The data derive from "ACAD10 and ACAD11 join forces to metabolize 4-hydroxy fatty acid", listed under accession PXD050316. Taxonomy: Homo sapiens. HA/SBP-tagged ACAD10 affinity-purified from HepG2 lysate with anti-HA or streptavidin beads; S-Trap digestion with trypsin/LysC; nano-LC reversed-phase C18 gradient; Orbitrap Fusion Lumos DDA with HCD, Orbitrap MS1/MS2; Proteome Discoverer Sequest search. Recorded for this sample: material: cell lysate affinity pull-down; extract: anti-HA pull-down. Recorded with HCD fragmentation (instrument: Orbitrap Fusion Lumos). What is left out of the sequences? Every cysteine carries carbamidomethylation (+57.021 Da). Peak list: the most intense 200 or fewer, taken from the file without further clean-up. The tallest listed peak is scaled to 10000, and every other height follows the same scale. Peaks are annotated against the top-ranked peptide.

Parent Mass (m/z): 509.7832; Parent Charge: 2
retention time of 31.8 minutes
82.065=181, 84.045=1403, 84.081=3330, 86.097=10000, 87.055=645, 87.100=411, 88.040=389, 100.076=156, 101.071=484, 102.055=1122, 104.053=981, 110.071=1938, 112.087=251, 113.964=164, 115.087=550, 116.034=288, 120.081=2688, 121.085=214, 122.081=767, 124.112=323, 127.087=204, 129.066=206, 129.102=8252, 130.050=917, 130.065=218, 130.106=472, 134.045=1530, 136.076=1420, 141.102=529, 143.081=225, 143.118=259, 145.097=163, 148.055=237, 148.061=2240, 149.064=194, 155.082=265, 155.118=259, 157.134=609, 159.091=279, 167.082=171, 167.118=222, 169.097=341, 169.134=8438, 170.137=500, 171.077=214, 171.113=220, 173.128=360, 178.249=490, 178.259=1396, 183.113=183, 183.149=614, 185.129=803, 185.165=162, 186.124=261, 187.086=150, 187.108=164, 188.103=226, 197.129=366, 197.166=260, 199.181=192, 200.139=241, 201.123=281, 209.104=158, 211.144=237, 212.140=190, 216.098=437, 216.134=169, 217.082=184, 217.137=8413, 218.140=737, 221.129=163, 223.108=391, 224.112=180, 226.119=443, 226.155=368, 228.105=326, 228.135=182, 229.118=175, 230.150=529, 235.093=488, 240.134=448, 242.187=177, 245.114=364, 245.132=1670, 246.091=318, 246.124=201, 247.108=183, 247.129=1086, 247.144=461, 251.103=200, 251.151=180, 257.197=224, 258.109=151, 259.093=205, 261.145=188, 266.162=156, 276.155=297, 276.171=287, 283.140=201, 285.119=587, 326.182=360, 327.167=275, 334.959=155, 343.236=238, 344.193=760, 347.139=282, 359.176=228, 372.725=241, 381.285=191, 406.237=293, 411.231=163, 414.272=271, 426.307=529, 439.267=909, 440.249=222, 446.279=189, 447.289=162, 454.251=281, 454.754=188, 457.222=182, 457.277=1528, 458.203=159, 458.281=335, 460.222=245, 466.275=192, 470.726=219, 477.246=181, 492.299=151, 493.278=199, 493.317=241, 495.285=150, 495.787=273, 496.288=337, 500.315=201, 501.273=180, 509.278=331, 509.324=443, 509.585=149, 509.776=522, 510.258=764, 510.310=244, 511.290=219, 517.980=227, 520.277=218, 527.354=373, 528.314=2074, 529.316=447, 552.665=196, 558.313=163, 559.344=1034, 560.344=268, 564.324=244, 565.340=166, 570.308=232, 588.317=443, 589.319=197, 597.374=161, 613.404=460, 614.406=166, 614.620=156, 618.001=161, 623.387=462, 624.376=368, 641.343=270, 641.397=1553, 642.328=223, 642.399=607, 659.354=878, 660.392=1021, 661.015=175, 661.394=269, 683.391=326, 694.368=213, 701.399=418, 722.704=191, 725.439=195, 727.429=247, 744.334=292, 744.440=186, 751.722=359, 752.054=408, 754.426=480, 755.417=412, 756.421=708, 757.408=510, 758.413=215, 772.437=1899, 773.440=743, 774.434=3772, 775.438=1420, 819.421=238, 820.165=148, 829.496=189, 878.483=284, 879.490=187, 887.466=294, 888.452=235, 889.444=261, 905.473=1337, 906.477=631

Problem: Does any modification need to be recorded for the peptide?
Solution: No, nothing to report.

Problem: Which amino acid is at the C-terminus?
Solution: D, that is, aspartate.

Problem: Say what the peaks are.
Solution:
  84.081 imm K-NH3
  86.097 imm L/I
  87.055 imm N
  87.100 imm L/I iso1
  88.040 imm D
  104.053 imm M
  116.034 y1-H2O
  134.045 y1
  217.137 a2
  218.140 a2 iso1
  229.118 y2-H2O
  245.132 b2
  247.129 y2
  326.182 internal NTK-H2O
  343.236 internal TKL
  344.193 internal NTK
  347.139 internal MNT
  359.176 b3
  414.272 internal TKLA
  426.307 internal KLAL
  457.277 internal NTKL
  458.281 internal NTKL iso1
  460.222 b4
  501.273 parent-NH3 2+
  559.344 y5
  560.344 y5 iso1
  570.308 b5-H2O
  588.317 b5
  589.319 b5 iso1
  660.392 y6
  661.394 y6 iso1
  683.391 b6-H2O
  701.399 b6
  744.440 a7
  754.426 b7-H2O
  755.417 b7-NH3
  756.421 y7-H2O
  757.408 y7-NH3
  758.413 y7-NH3 iso1
  772.437 b7
  773.440 b7 iso1
  774.434 y7
  775.438 y7 iso1
  887.466 y8-H2O
  888.452 y8-NH3
  905.473 y8
  906.477 y8 iso1

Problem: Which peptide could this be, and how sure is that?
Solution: LMNTKLALD (99%)

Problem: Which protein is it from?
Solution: Keratin, type II cytoskeletal 5 (KRT5, P13647), residues 456 to 464; it is shared, with other genes numbering 1.

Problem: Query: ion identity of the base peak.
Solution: The peak at m/z 86.097 comes from imm L/I, that is, the immonium ion of leucine or isoleucine.

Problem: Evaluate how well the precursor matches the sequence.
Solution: Computed m/z 509.7837, giving -1.0 ppm error.

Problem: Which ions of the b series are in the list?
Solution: b2, b3, b4, b5, b6 and b7.